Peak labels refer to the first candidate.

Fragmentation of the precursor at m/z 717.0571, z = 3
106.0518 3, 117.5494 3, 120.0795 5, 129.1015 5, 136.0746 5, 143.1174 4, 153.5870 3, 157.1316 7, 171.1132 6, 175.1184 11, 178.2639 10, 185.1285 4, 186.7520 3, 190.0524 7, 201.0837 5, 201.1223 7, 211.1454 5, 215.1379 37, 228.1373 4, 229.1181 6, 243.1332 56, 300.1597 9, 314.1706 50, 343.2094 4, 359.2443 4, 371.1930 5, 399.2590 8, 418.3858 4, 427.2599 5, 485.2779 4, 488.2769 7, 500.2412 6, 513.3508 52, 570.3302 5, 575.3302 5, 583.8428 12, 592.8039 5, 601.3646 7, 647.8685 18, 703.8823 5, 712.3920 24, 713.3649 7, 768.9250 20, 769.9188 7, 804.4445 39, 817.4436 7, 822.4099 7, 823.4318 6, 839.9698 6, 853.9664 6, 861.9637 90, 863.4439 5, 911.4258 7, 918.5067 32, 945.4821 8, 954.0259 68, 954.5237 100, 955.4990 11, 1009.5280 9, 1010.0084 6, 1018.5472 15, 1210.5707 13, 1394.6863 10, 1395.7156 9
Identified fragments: [(954.5237, "y17++ iso1"), (861.9637, "y15++"), (954.0259, "y17++"), (243.1332, "b2"), (513.3508, "y4"), (314.1706, "b3"), (804.4445, "y14++"), (215.1379, "a2"), (918.5067, "y16++"), (712.3920, "y12++"), (768.9250, "y13++"), (647.8685, "y11++"), (1018.5472, "y18++"), (583.8428, "y10++"), (175.1184, "y1"), (1009.5280, "y18-H2O++"), (399.2590, "a4"), (201.1223, "internal ID-CO"), (229.1181, "internal ID"), (703.8823, "y12-NH3++"), (427.2599, "b4"), (575.3302, "y10-NH3++"), (371.1930, "internal IEQ"), (211.1454, "internal PL"), (185.1285, "internal AI")]
Top candidate: LEAIDAIEQPSRPTDKPLR
Estimated confidence: confident
Modifications: none | Chemical formula: C93H157N27O31 | Calculated monoisotopic mass: 2148.1539 Da | Precursor error: -2.1 ppm | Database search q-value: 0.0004 | Observed mass: 2148.149 Da

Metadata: The sample: organism: Saccharomyces cerevisiae. The protease here was trypsin. Fragmentation used: HCD.